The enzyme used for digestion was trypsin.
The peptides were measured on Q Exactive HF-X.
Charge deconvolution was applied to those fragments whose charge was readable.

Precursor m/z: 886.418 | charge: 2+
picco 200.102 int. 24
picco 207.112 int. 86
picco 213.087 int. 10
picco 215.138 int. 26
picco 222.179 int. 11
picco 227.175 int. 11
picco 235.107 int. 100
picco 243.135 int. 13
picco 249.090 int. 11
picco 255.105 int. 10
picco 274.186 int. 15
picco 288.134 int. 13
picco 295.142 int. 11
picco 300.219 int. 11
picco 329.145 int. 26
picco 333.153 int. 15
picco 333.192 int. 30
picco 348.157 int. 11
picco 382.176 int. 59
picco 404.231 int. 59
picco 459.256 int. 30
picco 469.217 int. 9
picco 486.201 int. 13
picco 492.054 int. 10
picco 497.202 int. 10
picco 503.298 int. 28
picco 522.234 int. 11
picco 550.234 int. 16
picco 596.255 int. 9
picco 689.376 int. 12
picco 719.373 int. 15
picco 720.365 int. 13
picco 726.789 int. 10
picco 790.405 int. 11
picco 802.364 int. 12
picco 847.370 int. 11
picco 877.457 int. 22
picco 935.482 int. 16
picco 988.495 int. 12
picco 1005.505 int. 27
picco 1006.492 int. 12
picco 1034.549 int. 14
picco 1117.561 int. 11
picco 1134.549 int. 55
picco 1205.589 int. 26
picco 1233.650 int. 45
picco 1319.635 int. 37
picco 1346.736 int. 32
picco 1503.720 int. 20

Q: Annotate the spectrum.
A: 207.112 = a2; 235.107 = b2; 288.134 = TW internal; 295.142 = FF internal; 329.145 = AEQ internal; 333.153 = FAN internal; 333.192 = y2; 382.176 = b3; 404.231 = y3; 503.298 = y4; 550.234 = b5-NH3; 689.376 = y5; 877.457 = y7; 988.495 = y8-NH3; 1005.505 = y8; 1134.549 = y9; 1205.589 = y10; 1319.635 = y11

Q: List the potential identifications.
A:
- SFFANAEQSTWVAWK (confidence 90%)

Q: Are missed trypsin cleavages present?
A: Count: 0.